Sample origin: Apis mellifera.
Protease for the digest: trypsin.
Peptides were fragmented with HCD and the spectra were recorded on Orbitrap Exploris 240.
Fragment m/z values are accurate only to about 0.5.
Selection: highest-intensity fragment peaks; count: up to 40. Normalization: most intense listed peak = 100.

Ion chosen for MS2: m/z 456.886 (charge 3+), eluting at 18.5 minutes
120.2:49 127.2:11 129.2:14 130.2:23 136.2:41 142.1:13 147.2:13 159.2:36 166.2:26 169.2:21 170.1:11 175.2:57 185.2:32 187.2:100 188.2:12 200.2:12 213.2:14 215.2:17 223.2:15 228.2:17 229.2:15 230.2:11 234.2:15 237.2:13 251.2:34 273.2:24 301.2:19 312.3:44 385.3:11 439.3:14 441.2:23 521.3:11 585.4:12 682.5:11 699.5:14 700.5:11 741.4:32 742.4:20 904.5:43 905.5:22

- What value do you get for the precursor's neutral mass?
  (m/z − 1.00728) × 3 = 1367.636 Da.

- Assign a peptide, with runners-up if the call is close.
  DVIHYGGWEHR
Conf.: 99%

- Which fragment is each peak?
  - 175.2: y1 +R
- 312.3: y2 +H
- 441.2: y3 +E
- 741.4: y6 +GGW
- 904.5: y7 +Y
- 521.3: y8++ +H
- 215.2: b2 +DV
- 187.2: a2
- 136.2: Imm-Y
- 159.2: Imm-W
- 905.5: y7 isotope

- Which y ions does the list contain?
  y1, y2, y3, y6, y7 and y8.